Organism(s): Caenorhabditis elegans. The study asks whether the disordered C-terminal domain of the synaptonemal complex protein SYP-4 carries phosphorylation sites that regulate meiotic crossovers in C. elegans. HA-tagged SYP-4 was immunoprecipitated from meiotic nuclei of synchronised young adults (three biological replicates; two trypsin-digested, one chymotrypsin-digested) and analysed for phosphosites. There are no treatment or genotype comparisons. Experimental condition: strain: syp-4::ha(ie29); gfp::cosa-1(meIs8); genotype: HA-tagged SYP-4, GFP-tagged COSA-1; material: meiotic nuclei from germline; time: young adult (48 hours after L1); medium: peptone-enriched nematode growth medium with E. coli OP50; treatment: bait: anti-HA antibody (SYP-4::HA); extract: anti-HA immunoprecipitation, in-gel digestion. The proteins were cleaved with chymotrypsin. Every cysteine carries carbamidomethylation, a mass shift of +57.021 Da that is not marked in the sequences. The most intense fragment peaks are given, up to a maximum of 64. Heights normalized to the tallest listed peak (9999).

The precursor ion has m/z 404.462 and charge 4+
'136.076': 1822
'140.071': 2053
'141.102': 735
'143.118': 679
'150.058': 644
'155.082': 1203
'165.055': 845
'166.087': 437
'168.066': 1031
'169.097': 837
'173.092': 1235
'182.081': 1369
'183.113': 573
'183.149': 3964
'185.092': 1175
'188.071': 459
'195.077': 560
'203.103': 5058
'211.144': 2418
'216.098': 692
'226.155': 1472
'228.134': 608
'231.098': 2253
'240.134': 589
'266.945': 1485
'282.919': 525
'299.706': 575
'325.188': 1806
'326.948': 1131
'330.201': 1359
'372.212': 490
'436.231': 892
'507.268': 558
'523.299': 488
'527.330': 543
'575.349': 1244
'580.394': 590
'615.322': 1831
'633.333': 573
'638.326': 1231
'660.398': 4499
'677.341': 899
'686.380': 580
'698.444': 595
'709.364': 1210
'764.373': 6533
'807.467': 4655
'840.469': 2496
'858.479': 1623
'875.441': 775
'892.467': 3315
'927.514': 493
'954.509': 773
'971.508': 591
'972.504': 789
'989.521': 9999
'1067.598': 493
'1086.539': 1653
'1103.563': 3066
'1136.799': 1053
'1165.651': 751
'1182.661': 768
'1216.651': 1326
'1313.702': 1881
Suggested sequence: TEAPLNPKSNREKM 0.99
Modifications: none; Molecular formula: C67H115N21O23S; Share of listed intensity explained: 40%; Bonds covered: 9 of 13; From protein: Actin (act-5, O45815); Position in protein: 106-119; Precursor neutral mass: 1613.819 Da; Termini: one end was not made by the enzyme; Order not shown by the fragments: T1-E2, N10-K13
Annotation: y8 989.52 | y6 764.37 | a2 203.10 | y7 892.47 | y9 1103.56 | b2 231.10 | y11 1313.70 | int(PLN) 325.19 | y9-NH3 1086.54 | y10 1216.65 | y5 677.34 | y7-NH3 875.44 | y1 150.06 | y8-H2O 971.51